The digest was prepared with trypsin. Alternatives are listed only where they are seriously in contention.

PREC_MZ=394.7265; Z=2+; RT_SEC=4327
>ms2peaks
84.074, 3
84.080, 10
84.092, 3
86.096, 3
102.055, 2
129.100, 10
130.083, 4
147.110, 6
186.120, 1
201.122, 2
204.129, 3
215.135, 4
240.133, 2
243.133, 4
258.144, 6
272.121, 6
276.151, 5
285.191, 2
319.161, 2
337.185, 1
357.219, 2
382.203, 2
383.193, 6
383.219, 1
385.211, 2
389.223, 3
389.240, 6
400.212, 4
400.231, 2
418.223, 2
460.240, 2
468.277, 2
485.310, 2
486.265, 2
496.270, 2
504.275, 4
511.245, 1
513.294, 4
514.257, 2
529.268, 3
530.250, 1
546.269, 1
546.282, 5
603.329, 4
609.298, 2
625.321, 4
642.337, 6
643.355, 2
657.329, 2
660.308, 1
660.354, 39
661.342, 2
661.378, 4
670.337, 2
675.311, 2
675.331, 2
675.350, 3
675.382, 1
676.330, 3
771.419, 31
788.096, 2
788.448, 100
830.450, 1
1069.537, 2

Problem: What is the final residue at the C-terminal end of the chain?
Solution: It is lysine (K).

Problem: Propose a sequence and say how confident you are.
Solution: KGVDIEK
Confidence: 90%
Runners-up: KGVDLEK (prob. 10%)
Leucine and isoleucine cannot be told apart here.

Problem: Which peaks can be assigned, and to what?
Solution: y1 147.110, y2 276.151, y3 389.240, y5 603.329, y6 660.354, b2 186.120, b3 285.191, b4 400.212, b5 513.294, b6 642.337, y1-H2O 129.100, y1-NH3 130.083, y2-H2O 258.144, b4-H2O 382.203, b4-NH3 383.193, b5-NH3 496.270, b6-NH3 625.321, GVD internal 272.121, K-NH3 immonium 84.080, L/I immonium 86.096

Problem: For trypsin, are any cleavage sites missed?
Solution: 1 in total, after K1.

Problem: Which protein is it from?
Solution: Small ribosomal subunit protein uS3 (rpsC, P56010, Helicobacter pylori), residues 80 to 86.